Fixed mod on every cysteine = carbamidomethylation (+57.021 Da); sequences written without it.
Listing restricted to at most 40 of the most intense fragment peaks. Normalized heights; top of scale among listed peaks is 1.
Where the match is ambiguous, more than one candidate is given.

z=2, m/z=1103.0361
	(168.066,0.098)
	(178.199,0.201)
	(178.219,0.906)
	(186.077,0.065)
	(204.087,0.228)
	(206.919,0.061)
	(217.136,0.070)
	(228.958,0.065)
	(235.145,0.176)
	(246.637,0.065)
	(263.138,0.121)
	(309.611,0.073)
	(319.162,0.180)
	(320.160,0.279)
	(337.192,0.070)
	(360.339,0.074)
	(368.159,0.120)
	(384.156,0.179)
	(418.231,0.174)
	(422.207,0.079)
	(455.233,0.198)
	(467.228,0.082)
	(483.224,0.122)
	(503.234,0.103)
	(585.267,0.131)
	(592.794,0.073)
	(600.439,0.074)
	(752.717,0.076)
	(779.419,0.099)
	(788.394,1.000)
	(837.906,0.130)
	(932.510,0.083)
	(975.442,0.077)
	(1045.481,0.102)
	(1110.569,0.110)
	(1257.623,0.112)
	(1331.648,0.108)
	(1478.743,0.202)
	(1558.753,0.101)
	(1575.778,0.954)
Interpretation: VYGYFPPNSQSWFTIVGDK
Probability: 0.90
Competing matches: none
Monoisotopic mass: 2204.0579 Da
Matched intensity: 50%
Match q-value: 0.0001
Neutral mass: 2204.058 Da
Peak annotations: 788.394 is y(14)^2, 1575.778 is y(14), 320.160 is b(3), 1478.743 is y(13), 319.162 is y(3), 384.156 is int. YGY, 235.145 is a(2), 418.231 is y(4), 483.224 is b(4), 263.138 is b(2), 368.159 is int. GYF, 1558.753 is y(14)-17

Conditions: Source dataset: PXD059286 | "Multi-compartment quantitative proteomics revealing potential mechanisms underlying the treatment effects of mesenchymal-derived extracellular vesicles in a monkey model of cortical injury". In terms of species, the sample is from Macaca mulatta. Experimental condition: material: depleted plasma; health: cortical injury of primary motor cortex; time: 14 days after injury (before second infusion). The proteins were cleaved with trypsin. Data were collected with HCD fragmentation on Orbitrap Fusion Lumos.